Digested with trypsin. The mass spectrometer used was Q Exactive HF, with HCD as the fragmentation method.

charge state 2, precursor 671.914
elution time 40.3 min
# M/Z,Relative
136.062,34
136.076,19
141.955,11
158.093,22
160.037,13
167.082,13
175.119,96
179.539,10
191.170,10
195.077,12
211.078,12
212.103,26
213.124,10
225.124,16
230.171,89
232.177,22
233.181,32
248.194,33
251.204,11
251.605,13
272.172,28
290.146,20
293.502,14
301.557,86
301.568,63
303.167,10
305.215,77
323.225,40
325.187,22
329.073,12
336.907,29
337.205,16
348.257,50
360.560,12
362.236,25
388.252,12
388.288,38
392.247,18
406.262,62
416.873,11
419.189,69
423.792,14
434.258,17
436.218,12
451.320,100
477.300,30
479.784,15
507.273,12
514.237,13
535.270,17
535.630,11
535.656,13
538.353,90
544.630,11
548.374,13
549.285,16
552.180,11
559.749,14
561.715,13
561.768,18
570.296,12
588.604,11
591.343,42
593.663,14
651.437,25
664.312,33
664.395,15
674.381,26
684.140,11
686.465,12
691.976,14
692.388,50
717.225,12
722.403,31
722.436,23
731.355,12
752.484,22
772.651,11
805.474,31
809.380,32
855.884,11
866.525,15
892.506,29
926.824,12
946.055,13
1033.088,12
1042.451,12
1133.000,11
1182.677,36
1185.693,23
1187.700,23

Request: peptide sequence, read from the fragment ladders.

Neutral mass 1341.813 Da (precursor m/z 671.914, 2+).

In the y series, reading runs from the C-terminus and begins at water plus a proton (19.018):
y1 451.320: +432.302 = K(+304.21)
y2 538.353: +87.033 = S
y3 651.437: +113.084 = L/I
y4 752.484: +101.047 = T
y5 866.525: +114.041 = N
Interval from the last y ion to the full peptide (MH+): 476.30 = a gap, perhaps A + T, after taking off the terminal +304.21

b ladder from the N-terminus, baseline proton = 1.007:
b1 406.262: +405.255 = T with the terminal +304.21
b2 477.300: +71.038 = A
b3 591.343: +114.043 = N
b4 692.388: +101.045 = T
b5 805.474: +113.086 = L/I
b6 892.506: +87.032 = S
The whole peptide (MH+ - H2O) lies 432.30 above the last b ion, matching K(+304.21)

The matched peptide reads (+304.21)-TANTISK(+304.21) and has a calculated mass of 1341.811 Da. The ladders do not distinguish L from I.

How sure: 99%
Labelled peaks:
ion	m/z
y1+	451.32
y2+	538.35
y3+	651.44
y4+	752.48
y5+	866.53
b1+	406.26
b2+	477.30
b3+	591.34
b4+	692.39
b5+	805.47
b6+	892.51
b4-H2O+	674.38
a4+	664.40
tag ion	305.22